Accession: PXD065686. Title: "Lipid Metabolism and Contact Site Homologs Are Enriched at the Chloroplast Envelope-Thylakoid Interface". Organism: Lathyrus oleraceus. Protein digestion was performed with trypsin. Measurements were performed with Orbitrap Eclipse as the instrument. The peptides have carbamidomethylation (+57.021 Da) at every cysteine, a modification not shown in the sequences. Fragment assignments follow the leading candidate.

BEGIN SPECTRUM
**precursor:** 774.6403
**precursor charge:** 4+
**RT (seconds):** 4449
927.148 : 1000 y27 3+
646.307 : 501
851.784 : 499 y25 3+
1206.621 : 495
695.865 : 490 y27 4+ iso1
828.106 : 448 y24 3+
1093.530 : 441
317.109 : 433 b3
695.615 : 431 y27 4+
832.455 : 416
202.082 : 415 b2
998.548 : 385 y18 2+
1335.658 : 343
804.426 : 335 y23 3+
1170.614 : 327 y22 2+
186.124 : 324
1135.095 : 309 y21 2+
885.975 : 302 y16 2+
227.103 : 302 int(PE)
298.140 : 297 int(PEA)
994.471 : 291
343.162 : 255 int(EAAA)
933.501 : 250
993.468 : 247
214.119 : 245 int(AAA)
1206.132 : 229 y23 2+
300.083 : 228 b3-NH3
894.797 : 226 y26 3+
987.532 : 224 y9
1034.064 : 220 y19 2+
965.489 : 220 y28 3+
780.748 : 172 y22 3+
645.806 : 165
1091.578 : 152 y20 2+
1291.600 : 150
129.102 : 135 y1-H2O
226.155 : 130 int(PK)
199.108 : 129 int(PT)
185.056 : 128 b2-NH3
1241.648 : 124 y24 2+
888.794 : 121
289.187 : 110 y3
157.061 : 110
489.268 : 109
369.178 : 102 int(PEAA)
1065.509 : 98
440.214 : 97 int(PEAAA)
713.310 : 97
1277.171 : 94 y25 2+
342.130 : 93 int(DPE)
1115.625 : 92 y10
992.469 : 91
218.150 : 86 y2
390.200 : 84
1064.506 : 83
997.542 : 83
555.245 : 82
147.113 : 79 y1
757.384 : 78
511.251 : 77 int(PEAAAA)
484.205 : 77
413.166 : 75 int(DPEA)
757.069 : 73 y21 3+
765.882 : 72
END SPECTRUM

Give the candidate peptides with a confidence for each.
SNDPEAAAASDAPKPTSQELKDEIIEVAAK
Reliability: high, 99%
Runners-up: -